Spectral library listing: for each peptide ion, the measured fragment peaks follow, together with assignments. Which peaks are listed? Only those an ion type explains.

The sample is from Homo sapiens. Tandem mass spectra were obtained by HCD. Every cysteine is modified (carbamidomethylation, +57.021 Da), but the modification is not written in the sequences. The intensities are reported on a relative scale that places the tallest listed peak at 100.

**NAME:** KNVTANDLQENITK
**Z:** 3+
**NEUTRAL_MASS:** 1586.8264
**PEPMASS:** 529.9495
MZ	RelativeIntensity (%)	Ion
129.102	17	y_1-H2O
130.086	7	y_1-NH3
147.113	12	y_1
201.123	5	int(VT)
226.119	4	b_2-NH3
228.134	4	int(NI)
230.077	6	int(ND)
230.149	3	y_2-H2O
244.093	4	int(EN)
248.160	24	y_2
248.647	4	b_5-H2O^2+
258.109	6	int(QE)
301.114	5	int(AND)
324.202	5	b_3-H2O
325.187	5	b_3-NH3
342.213	13	b_3
357.692	7	y_6-H2O^2+
361.244	7	y_3
363.674	6	b_7-NH3^2+
372.188	5	b_7^2+
402.162	5	int(TAND)
414.725	3	y_7-NH3^2+
425.252	9	b_4-H2O
443.261	11	b_4
475.288	14	y_4
485.233	4	int(LQEN)
496.288	4	b_5-H2O
514.300	18	b_5
586.325	6	y_5-H2O
604.330	46	y_5
611.312	6	b_6-NH3
628.346	11	b_6
714.383	14	y_6-H2O
715.364	48	y_6-NH3
725.358	4	b_7-H2O
726.343	15	b_7-NH3
732.388	72	y_6
743.367	100	b_7
839.420	5	b_8-NH3
845.468	9	y_7
856.452	10	b_8
$$$$
Est. probability: 0.99

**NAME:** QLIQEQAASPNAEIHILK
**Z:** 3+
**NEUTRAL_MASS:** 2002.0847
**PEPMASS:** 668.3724
MZ	RelativeIntensity (%)	Ion
110.072	17	imm. H
129.103	24	y_1-H2O
130.087	14	y_1-NH3
147.114	22	y_1
212.104	51	int(PN)
214.156	33	a_2
223.157	17	int(IH-CO)
224.141	32	b_2-H2O
230.116	12	int(AAS)
240.099	43	int(QE-H2O)
242.152	56	b_2
251.152	37	int(IH)
258.110	41	int(QE)
260.199	31	y_2
283.142	16	int(PNA)
337.224	19	b_3-H2O
338.209	27	b_3-NH3
355.236	30	b_3
364.239	21	int(IHI)
368.159	17	int(QEQ-H2O)
373.283	22	y_3
380.196	15	int(EIH)
386.171	16	int(QEQ)
412.184	21	int(PNAE)
465.286	27	b_4-H2O
466.271	17	b_4-NH3
510.345	50	y_4
517.806	19	y_9^2+
518.311	20	y_9^2+ isotope
594.327	16	b_5-H2O
595.319	18	b_5-NH3
623.429	41	y_5
662.331	31	int(PNAEIH)
722.388	44	b_6-H2O
752.473	30	y_6
793.428	42	b_7-H2O
823.514	36	y_7
864.472	19	b_8-H2O
937.552	33	y_8
951.497	15	b_9-H2O
1034.608	100	y_9
1121.645	27	y_10
1192.675	15	y_11
$$$$
Est. probability: 0.99

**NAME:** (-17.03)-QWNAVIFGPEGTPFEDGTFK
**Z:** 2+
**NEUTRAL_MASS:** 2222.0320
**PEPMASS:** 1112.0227
MZ	RelativeIntensity (%)	Ion
270.125	3	a_2
298.118	5	b_2
412.162	50	b_3
452.253	3	y_4
455.203	6	a_4
483.199	100	b_4
554.273	13	a_5
567.281	4	y_5
582.267	72	b_5
695.352	26	b_6
842.424	4	b_7
899.445	1	b_8
940.442	13	y_8
1041.493	1	y_9
1098.508	3	y_10
1324.607	7	y_12
1381.625	11	y_13
1528.700	7	y_14
1641.781	3	y_15
$$$$
Est. probability: 0.99